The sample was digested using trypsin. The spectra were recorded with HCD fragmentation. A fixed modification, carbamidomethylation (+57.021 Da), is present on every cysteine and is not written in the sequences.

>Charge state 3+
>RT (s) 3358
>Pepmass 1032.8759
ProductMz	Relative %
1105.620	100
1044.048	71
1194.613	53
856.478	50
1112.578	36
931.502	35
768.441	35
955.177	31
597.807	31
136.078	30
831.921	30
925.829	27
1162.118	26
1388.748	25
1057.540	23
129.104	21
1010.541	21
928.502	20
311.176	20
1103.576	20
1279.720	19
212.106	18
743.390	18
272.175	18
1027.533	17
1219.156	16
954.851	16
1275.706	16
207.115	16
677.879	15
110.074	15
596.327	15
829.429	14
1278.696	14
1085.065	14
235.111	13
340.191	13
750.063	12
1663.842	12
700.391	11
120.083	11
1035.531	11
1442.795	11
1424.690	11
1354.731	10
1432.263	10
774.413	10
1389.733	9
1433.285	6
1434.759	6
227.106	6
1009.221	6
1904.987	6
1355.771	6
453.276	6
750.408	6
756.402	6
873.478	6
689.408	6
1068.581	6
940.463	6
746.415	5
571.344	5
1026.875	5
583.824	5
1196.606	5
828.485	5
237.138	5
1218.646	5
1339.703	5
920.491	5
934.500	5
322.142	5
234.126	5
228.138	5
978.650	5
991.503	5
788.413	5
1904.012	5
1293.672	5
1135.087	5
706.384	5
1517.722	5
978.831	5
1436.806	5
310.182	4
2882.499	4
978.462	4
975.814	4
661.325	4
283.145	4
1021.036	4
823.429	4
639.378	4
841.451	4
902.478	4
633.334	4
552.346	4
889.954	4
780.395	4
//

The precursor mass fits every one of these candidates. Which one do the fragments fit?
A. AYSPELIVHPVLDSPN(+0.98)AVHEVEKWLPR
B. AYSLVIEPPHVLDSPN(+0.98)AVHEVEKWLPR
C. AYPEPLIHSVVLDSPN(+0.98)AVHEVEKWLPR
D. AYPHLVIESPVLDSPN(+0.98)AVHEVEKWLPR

The answer is A. Matched b and y ions per candidate: 20 for A, 13 for B, 10 for C and 12 for D.

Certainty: 0.99
Peak labels: 272.18 (y2); 571.34 (y4); 828.49 (y6); 788.41 (y13++); 831.92 (y14++); 1044.05 (y18++); 1112.58 (y19++); 1162.12 (y20++); 1218.65 (y21++); 1339.70 (y23++); 954.85 (y25+++); 235.11 (b2); 322.14 (b3); 661.33 (b6); 774.41 (b7); 873.48 (b8); 1010.54 (b9); 1434.76 (b13); 1904.01 (b18); 1021.04 (b19++); 1135.09 (b21++); 1275.71 (y10-NH3); 823.43 (y14-NH3++); 1035.53 (y18-NH3++); 1103.58 (y19-H2O++); 756.40 (b7-H2O); 207.12 (a2); 746.42 (a7); 1026.88 (p-H2O+++); 340.19 (PEL internal); 453.28 (PELI internal); 552.35 (PELIV internal); 689.41 (PELIVH internal); 110.07 (imm H); 136.08 (imm Y); 955.18 (y25+++ iso1)